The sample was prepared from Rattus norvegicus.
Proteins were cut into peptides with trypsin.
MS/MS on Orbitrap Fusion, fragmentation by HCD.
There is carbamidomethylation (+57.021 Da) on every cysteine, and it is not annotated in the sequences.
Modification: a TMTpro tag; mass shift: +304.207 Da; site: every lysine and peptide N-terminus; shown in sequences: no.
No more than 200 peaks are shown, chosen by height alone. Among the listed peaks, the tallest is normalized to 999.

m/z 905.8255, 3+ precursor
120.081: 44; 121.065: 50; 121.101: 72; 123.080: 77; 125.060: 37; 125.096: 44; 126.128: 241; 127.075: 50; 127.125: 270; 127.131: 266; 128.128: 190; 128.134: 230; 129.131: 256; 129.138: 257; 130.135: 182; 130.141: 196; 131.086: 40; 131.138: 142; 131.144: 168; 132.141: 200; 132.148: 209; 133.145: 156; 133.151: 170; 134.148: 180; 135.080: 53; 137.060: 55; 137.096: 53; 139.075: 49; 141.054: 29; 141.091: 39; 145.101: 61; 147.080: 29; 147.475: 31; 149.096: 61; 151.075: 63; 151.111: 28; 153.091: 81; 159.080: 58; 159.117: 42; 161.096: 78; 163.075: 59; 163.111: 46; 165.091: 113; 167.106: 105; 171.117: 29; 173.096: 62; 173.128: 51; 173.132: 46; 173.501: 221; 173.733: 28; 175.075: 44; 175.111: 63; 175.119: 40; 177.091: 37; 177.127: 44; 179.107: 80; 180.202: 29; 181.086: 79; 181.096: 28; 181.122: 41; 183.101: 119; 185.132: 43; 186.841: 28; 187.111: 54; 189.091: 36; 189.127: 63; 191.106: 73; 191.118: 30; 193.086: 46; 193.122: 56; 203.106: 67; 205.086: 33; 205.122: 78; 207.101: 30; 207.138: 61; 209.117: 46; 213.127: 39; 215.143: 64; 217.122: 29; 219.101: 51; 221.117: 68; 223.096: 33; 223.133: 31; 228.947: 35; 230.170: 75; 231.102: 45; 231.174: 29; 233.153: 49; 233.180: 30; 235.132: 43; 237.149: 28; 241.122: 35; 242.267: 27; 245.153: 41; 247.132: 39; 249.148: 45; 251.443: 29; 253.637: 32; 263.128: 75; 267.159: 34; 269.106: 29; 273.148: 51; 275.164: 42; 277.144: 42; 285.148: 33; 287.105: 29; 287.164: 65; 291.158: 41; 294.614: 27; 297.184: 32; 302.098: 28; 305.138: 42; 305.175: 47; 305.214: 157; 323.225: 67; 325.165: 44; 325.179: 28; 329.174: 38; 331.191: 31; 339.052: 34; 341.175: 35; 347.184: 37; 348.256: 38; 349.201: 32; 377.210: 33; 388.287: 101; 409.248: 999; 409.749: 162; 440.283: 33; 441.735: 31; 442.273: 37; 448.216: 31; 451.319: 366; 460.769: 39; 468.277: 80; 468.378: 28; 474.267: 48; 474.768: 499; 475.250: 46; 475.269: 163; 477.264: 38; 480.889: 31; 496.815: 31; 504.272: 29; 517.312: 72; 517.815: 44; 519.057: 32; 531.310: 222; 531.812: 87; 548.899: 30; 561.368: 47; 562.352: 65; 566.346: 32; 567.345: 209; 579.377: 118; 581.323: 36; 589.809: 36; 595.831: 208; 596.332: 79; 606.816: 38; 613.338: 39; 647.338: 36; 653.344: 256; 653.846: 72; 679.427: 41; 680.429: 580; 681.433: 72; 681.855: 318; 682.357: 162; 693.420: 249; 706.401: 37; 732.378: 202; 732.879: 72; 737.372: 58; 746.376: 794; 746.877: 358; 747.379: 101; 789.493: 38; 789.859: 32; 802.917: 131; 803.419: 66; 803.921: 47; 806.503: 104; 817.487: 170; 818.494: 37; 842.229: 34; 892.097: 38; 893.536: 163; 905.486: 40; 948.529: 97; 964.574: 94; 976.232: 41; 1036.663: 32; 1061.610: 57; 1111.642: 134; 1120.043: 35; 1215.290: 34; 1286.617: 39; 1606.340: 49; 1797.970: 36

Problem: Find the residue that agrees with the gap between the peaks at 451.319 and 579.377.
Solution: Difference 128.058, in line with glutamine (Q) (residue mass 128.059).

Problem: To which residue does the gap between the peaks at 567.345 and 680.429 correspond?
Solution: A gap of 113.084 fits leucine or isoleucine (L/I), residue mass 113.084.

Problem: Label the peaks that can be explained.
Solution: 451.319 y(1)+, 579.377 y(2)+, 693.420 y(3)+, 806.503 y(4)+, 893.536 y(5)+, 964.574 y(6)+, 1111.642 y(7)+, 468.277 b(1)+, 567.345 b(2)+, 680.429 b(3)+, 817.487 b(4)+, 409.248 b(4)++, 948.529 b(5)+, 474.768 b(5)++, 1061.610 b(6)+, 531.310 b(6)++, 595.831 b(7)++, 653.344 b(8)++, 681.855 b(9)++, 746.376 b(10)++, 802.917 b(11)++, 561.368 y(2)-H2O+, 562.352 y(2)-NH3+, 737.372 b(10)-H2O++, 440.283 a(1)+, 789.493 a(4)+, 269.106 int HM, 302.098 int EDG, 120.081 immonium F, 305.214 cleaved tag, 126.128 reporter ion, 127.125 reporter ion, 127.131 reporter ion, 128.128 reporter ion, 128.134 reporter ion, 129.131 reporter ion, 129.138 reporter ion, 130.135 reporter ion, 130.141 reporter ion, 131.138 reporter ion, 131.144 reporter ion, 132.141 reporter ion, 132.148 reporter ion, 133.145 reporter ion, 133.151 reporter ion, 134.148 reporter ion, 409.749 b(4)++ 13C, 475.269 b(5)++ 13C, 531.812 b(6)++ 13C, 596.332 b(7)++ 13C, 653.846 b(8)++ 13C, 681.433 b(3)+ 13C, 682.357 b(9)++ 13C, 746.877 b(10)++ 13C, 747.379 b(10)++ 13C2, 803.419 b(11)++ 13C, 803.921 b(11)++ 13C2, 818.494 b(4)+ 13C

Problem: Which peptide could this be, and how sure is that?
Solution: YVLHMIEDGEIFASINQK (0.99)

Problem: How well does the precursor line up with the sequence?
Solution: Calc. m/z 905.8272, error -1.9 ppm.

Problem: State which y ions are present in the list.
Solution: y1, y2, y3, y4, y5, y6 and y7.